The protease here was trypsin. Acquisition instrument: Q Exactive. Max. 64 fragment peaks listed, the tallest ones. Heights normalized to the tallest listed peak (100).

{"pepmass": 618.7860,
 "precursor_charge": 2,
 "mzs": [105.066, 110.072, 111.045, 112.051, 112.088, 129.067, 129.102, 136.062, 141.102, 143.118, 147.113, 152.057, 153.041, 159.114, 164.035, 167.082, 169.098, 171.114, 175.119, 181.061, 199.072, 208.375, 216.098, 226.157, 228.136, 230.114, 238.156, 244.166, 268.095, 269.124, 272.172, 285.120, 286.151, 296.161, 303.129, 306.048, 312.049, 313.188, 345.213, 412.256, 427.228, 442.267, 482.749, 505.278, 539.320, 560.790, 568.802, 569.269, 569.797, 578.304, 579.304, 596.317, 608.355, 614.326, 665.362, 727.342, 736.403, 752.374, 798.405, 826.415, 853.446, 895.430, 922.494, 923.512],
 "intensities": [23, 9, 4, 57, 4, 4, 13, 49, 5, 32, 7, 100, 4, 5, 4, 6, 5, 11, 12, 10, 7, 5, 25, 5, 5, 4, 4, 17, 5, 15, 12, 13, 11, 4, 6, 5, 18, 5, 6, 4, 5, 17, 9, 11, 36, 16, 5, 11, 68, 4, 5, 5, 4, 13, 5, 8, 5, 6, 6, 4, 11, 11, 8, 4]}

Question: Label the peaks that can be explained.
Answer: 147.113: y1, 244.166: y2, 286.151: b2, 569.269: b5, 727.342: b7, 826.415: b8, 129.102: y1-H2O, 226.157: y2-H2O, 313.188: y3-H3PO4, 412.256: y4-H3PO4, 853.446: y9-H3PO4, 427.228: y9-H3PO4²⁺, 505.278: y10-H3PO4²⁺, 269.124: b2-NH3, 895.430: b9-H3PO4, 569.797: parent-H3PO4²⁺, 112.088: imm. R-NH3

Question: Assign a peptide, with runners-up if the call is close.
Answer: ERPADASVS(ph)PK
How sure: very high